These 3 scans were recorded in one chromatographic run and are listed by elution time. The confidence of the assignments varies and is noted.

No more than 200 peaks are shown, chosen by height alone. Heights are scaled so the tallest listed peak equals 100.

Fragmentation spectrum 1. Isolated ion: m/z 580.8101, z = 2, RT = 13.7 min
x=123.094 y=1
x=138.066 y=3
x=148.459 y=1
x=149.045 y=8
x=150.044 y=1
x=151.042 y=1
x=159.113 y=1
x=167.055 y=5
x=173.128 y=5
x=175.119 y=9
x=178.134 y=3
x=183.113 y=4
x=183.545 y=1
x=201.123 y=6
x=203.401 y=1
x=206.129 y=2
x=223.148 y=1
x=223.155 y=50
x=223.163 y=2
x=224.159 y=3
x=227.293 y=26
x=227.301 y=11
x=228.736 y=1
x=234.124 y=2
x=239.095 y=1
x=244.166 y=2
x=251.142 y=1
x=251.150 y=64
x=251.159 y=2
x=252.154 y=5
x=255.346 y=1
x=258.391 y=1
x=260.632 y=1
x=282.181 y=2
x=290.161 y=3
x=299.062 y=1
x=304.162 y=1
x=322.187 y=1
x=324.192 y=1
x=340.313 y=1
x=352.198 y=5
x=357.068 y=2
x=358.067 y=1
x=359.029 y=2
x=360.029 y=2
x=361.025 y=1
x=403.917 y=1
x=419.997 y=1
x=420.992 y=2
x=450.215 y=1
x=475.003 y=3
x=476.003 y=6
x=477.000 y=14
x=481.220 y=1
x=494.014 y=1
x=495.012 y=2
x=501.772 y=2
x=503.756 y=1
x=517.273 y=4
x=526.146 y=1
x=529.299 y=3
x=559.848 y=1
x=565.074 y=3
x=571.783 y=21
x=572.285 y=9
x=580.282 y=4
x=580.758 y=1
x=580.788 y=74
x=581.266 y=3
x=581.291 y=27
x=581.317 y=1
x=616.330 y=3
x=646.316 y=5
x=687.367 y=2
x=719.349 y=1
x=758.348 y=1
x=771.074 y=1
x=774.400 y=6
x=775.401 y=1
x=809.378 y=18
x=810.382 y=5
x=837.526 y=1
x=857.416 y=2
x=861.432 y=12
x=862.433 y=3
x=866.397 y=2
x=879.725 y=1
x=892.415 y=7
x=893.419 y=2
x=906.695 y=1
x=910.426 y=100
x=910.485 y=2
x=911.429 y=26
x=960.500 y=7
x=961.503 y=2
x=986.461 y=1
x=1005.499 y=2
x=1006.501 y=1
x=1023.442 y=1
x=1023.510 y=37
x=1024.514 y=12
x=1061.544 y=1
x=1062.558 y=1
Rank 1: VTVSSASPTSPK (prob. 0.90)
Modified residues: none | Molecular formula: C49H85N13O19 | Error: -2.4 ppm | Explained intensity: 9% | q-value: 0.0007
Interpreted peaks: y(2) = 244.166 | y(5) = 529.299 | y(6) = 616.330 | y(7) = 687.367 | y(8) = 774.400 | y(9) = 861.432 | y(10) = 960.500 | y(11) = 1061.544 | b(2) = 201.123 | b(2)-H2O = 183.113 | b(3)-H2O = 282.181 | a(2) = 173.128 | y(8) isotope = 775.401 | y(9) isotope = 862.433 | y(10) isotope = 961.503

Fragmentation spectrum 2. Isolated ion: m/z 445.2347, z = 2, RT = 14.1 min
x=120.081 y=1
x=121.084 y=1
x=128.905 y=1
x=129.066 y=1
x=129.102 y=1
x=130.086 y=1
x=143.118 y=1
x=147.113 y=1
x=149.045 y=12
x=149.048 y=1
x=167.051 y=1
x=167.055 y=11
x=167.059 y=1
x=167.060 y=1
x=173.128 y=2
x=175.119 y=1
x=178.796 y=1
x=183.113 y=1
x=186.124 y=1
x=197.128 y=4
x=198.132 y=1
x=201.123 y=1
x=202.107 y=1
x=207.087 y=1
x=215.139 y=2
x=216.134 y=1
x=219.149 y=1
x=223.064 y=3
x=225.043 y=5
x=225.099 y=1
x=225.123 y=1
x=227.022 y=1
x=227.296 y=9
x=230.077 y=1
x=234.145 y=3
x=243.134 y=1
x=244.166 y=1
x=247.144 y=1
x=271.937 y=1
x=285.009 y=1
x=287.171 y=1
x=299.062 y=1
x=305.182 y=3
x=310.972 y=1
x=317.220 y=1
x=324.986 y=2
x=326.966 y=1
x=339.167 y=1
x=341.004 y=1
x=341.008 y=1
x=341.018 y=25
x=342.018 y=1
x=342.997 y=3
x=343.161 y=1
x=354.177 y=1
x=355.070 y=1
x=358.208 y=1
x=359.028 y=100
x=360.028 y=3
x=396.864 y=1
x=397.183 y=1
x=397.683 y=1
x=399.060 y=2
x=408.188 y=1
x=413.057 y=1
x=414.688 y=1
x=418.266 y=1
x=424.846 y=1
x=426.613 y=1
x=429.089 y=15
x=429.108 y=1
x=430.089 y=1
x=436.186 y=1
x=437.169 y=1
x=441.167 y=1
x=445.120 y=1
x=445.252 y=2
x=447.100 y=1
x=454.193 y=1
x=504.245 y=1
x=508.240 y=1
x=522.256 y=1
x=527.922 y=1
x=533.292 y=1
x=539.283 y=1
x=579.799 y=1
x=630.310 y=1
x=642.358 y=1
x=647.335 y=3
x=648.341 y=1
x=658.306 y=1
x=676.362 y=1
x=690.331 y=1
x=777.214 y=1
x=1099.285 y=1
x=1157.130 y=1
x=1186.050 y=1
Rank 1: ELNDIASK (prob. 0.90)
Modified residues: none | Molecular formula: C37H64N10O15 | Error: -0.5 ppm | Explained intensity: 9% | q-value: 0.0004
Interpreted peaks: y(1) = 147.113 | y(2) = 234.145 | y(3) = 305.182 | y(4) = 418.266 | y(5) = 533.292 | y(6) = 647.335 | b(2) = 243.134 | y(1)-H2O = 129.102 | y(1)-NH3 = 130.086 | y(2)-H2O = 216.134 | y(3)-H2O = 287.171 | y(4)-NH3++ = 201.123 | y(6)-NH3 = 630.310 | b(2)-H2O = 225.123 | b(3)-H2O = 339.167 | b(4)-H2O = 454.193 | a(2) = 215.139 | y(6) isotope = 648.341

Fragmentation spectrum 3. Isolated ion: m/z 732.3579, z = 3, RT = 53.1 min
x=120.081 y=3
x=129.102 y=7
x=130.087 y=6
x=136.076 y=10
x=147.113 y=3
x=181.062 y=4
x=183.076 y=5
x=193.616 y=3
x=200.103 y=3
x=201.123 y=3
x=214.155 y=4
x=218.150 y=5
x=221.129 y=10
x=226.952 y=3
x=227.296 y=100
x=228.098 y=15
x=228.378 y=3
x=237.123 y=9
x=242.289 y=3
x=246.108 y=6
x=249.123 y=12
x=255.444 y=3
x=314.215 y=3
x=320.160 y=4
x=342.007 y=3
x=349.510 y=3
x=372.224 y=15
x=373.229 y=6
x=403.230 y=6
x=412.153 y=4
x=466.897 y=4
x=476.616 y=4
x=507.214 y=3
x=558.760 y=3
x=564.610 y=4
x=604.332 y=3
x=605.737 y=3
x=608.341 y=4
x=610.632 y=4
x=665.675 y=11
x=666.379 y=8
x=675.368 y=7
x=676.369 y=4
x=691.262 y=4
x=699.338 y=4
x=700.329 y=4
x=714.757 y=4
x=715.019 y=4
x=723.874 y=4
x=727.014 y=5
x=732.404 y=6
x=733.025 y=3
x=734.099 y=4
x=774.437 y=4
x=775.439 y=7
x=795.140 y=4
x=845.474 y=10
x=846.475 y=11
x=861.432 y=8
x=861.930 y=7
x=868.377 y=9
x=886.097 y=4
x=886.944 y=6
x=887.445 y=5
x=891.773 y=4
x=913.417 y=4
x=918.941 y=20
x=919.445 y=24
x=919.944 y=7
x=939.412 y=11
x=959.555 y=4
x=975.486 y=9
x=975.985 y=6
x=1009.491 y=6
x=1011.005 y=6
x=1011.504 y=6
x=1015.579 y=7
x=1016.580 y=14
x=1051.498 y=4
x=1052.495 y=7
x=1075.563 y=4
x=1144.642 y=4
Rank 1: SSALDM[+15.9949]ENFRTEVN[+0.9840]VLPGAK (prob. 0.60); else SSALDM[+15.9949]EN[+0.9840]FRTEVNVLPGAK (prob. 0.20)
Interpreted peaks (top candidate): y(1) = 147.113 | y(2) = 218.150 | y(4) = 372.224 | y(15)++ = 861.432 | y(16)++ = 918.941 | y(17)++ = 975.486 | y(18)++ = 1011.005 | b(3) = 246.108 | y(1)-H2O = 129.102 | y(1)-NH3 = 130.087 | y(2)-NH3 = 201.123 | y(16)-CH4SO++ = 886.944 | b(3)-H2O = 228.098 | F immonium = 120.081 | y(4) isotope = 373.229 | y(15)++ isotope = 861.930 | y(16)-CH4SO++ isotope = 887.445 | y(16)++ isotope = 919.445 | y(16)++ 2nd isotope = 919.944 | y(17)++ isotope = 975.985 | y(18)++ isotope = 1011.504

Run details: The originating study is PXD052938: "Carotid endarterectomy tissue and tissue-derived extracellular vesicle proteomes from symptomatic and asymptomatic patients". Sample source (organism): Homo sapiens. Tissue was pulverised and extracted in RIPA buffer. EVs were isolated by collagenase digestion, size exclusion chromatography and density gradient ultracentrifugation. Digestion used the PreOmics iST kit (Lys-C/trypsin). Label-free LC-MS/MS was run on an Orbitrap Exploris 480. The proteins were cleaved with trypsin. Tandem mass spectra were obtained on Orbitrap Exploris 480 by means of HCD fragmentation.